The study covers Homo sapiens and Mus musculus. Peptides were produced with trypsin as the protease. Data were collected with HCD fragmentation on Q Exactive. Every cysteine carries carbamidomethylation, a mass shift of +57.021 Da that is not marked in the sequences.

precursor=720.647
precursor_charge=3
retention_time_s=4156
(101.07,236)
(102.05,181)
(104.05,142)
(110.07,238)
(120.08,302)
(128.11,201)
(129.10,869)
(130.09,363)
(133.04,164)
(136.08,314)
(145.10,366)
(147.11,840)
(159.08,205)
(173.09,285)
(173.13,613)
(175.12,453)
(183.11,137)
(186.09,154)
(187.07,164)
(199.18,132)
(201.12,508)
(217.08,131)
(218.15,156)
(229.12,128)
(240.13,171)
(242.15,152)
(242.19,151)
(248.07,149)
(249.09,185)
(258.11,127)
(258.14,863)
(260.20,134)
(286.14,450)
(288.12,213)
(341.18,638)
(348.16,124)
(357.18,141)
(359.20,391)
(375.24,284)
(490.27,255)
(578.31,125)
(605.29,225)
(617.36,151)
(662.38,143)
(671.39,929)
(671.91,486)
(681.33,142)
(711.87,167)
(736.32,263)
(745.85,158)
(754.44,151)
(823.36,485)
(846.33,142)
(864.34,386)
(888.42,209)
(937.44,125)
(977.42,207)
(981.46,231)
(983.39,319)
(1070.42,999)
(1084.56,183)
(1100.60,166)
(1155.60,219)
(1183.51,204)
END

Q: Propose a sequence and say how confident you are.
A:
1. M[Oxidation]TVDESGQLISCSMDDTVR (almost certain)

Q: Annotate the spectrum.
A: y1 (175.12) | y3 (375.24) | y4 (490.27) | y5 (605.29) | y6 (736.32) | y7 (823.36) | y8 (983.39) | y9 (1070.42) | y10 (1183.51) | b2 (249.09) | b3 (348.16) | b8 (864.34) | b9 (977.42) | b8-H2O (846.33) | immonium Q (101.07) | immonium E (102.05) | immonium M (104.05) | immonium C(cam) (133.04)

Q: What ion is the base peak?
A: The ion observed at m/z 1070.42 is y9. It represents the last 9 residues (SCSMDDTVR), charge 1+.

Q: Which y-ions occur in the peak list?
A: y1, y3, y4, y5, y6, y7, y8, y9 and y10.

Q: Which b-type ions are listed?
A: b2, b3, b8 and b9.